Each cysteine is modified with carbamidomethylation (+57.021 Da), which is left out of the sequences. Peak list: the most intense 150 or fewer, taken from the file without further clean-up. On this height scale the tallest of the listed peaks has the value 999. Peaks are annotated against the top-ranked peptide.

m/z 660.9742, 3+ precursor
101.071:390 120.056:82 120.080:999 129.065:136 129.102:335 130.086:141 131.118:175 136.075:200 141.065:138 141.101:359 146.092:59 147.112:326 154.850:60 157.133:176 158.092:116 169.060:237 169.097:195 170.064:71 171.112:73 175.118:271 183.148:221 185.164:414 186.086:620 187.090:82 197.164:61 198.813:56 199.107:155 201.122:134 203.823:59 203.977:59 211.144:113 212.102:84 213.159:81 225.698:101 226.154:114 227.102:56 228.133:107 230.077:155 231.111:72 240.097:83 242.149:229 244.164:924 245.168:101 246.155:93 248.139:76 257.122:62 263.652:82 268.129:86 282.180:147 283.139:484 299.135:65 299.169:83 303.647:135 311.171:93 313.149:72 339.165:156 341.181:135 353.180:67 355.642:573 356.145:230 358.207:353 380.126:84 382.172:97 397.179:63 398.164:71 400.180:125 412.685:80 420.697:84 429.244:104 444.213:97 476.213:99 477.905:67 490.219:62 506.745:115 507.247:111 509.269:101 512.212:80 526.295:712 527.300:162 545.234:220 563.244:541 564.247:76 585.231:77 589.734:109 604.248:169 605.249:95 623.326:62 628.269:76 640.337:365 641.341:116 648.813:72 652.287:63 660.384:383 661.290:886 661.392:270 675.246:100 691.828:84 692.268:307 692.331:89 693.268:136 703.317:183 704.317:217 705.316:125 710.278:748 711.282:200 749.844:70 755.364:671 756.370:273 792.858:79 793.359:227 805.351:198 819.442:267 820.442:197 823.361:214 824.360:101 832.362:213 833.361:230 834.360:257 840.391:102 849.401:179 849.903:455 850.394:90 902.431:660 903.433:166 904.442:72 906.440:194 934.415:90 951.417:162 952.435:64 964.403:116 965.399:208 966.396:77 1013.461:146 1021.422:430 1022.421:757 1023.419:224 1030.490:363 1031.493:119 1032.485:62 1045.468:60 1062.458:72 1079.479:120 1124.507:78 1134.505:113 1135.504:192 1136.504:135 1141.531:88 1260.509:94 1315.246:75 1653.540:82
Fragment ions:
- y(1) +K, 147.11
- y(2) +P, 244.16
- y(3) +N, 358.21
- y(4) +A, 429.24
- y(5) +P, 526.30
- y(5)(2+), 263.65
- y(6) +N, 640.34
- y(7) +D, 755.36
- y(8) +F, 902.43
- y(9) +Q, 1030.49
- b(2) +TP, 199.11
- b(3) +N, 313.15
- b(4) +S, 400.18
- b(5) +Y, 563.24
- b(6) +M(ox), 710.28
- b(7) +L, 823.36
- b(8) +Q, 951.42
- b(9) +Q, 1079.48
- y(1)-H2O, 129.10
- y(1)-NH3, 130.09
- y(2)-H2O, 226.15
- y(3)-NH3, 341.18
- y(5)-NH3, 509.27
- y(9)-NH3, 1013.46
- y(9)-H2O(2+), 506.75
- y(10)-NH3, 1141.53
- b(4)-H2O, 382.17
- b(5)-H2O, 545.23
- b(6)-H2O, 692.27
- b(7)-H2O, 805.35
- b(9)-NH3, 1062.46
- a(2), 171.11
- int(PA-CO), 141.10
- int(AN-CO), 158.09
- int(PA), 169.10
- int(AN), 186.09
- int(PN), 212.10
- int(DN), 230.08
- int(LQ), 242.15
- int(QQ), 257.12
- int(NPA), 283.14
- int(PNS), 299.14
- int(NPAN), 397.18
- int(DNPA), 398.16
- imm(Q), 101.07
- imm(F), 120.08
- imm(Y), 136.08
- int(AN) isotope, 187.09
- y(2) isotope, 245.17
- y(9)-H2O(2+) isotope, 507.25
- y(5) isotope, 527.30
- b(5) isotope, 564.25
- y(6) isotope, 641.34
- b(6)-H2O isotope, 693.27
- b(6) isotope, 711.28
- y(7) isotope, 756.37
- b(7) isotope, 824.36
- y(8) isotope, 903.43
- y(8) 2nd isotope, 904.44
- y(9) isotope, 1031.49
Plausible peptides: {"TPNSYM(ox)LQQFDNPANPK": "very strong, 99%"}
Modified residues: oxidation on M6; Chemical formula: C86H129N23O29S; Intensity explained: 51%; Precursor neutral mass: 1979.901 Da

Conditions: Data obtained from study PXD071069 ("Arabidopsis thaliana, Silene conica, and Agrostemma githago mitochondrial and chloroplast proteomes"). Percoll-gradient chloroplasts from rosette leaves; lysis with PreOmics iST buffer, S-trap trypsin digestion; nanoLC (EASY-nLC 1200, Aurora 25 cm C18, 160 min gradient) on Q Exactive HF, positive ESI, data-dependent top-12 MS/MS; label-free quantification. Sample conditions: organism: Arabidopsis thaliana; strain: Col-0; material: purified chloroplasts from rosette leaves; time: about 9 weeks after sowing; medium: potting mix, short day (10 h light); extract: PreOmics iST lysis, S-trap tryptic digest. Peptides were produced with trypsin as the protease. Which instrument and fragmentation? Q Exactive HF and HCD.